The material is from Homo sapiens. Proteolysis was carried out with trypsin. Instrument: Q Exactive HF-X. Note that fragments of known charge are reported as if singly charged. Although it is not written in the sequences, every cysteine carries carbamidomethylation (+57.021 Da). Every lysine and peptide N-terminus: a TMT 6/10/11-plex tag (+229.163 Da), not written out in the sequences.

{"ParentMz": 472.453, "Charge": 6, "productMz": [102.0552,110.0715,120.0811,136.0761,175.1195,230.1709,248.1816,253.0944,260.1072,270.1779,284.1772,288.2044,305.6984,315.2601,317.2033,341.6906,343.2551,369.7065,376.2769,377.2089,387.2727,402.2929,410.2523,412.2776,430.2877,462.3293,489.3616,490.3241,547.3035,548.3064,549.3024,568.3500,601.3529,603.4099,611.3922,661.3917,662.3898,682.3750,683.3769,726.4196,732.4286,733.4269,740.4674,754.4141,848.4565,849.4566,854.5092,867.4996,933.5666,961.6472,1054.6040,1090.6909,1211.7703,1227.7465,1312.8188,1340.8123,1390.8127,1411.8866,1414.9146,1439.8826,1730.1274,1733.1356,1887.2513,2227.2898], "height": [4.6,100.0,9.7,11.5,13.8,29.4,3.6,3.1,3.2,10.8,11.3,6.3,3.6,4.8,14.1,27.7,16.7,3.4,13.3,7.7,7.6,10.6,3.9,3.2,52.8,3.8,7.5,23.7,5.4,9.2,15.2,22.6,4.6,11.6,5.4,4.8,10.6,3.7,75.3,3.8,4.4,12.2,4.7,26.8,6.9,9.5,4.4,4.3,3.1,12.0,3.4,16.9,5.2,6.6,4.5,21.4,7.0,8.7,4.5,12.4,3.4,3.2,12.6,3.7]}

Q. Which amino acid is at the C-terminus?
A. Residue: lysine (K).

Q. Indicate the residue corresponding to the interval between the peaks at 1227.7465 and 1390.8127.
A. The match is tyrosine (Y): gap 163.0662, residue mass 163.0633.

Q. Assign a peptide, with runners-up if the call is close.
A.
* LFIHNKEVYHEKDIK	confident

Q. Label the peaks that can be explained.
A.
y1: 376.2769
y2: 489.3616
y4: 961.6472
y5: 1090.6909
y6: 1227.7465
y7: 1390.8127
y12: 2227.2898
b1: 343.2551
b2: 490.3241
b3: 603.4099
b4: 740.4674
b5: 854.5092
b6: 1211.7703
b7: 1340.8123
b8: 1439.8826
a1: 315.2601
a2: 462.3293
a7: 1312.8188
a8: 1411.8866
NKE internal: 601.3529
imm E: 102.0552
imm H: 110.0715
imm F: 120.0811
imm Y: 136.0761
cleaved tag: 230.1709

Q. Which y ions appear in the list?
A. y1, y2, y4, y5, y6, y7 and y12.